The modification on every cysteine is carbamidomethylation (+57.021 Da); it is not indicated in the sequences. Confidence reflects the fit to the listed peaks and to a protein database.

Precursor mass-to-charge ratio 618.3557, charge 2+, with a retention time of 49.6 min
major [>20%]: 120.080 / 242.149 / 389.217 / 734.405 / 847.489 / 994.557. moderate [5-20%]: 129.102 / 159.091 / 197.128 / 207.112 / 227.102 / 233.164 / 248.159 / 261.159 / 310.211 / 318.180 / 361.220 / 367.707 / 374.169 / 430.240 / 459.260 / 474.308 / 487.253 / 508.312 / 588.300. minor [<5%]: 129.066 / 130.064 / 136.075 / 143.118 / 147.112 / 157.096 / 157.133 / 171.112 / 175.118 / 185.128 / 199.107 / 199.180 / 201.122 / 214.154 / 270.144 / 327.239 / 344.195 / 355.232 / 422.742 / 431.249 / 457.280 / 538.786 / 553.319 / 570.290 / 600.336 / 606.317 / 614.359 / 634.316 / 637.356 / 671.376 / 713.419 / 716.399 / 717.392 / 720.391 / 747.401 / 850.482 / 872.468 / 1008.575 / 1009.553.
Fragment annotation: y6 (734.405) | b3 (242.149) | immonium F (120.080) | y8 (994.557) | b4 (389.217) | y7 (847.489) | internal IF-28 (233.164) | a4 (361.220) | internal PEF (374.169) | internal IF (261.159) | internal FIPE (487.253) | y4 (508.312) | internal PE (227.102) | y1-18 (129.102) | internal PEFLT (588.300) | internal GIF (318.180) | y2 (248.159) | y6^2+ (367.707) | a3 (214.154) | y6-18 (716.399) | y1 (147.112) | internal GI-28 (143.118) | y5 (637.356) | b2 (129.066) | internal PE-28 (199.107) | internal GI (171.112)
Match: AGIFIPEFLTK
Probability: 99%
PTMs: none | Elemental formula: C61H94N12O15 | Theoretical neutral mass: 1234.6962 Da | Precursor error: +0.6 ppm | Matched intensity: 75% | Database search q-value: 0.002 | Residues whose order the peaks leave open: A1-G2, F8-L9

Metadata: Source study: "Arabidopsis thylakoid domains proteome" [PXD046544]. The biological material was derived from Arabidopsis thaliana. Sample conditions: strain: Col-0; genotype: wild type; material: thylakoid stroma lamellae fraction. Protease used: trypsin. Precursors were fragmented using HCD; instrument: Q Exactive.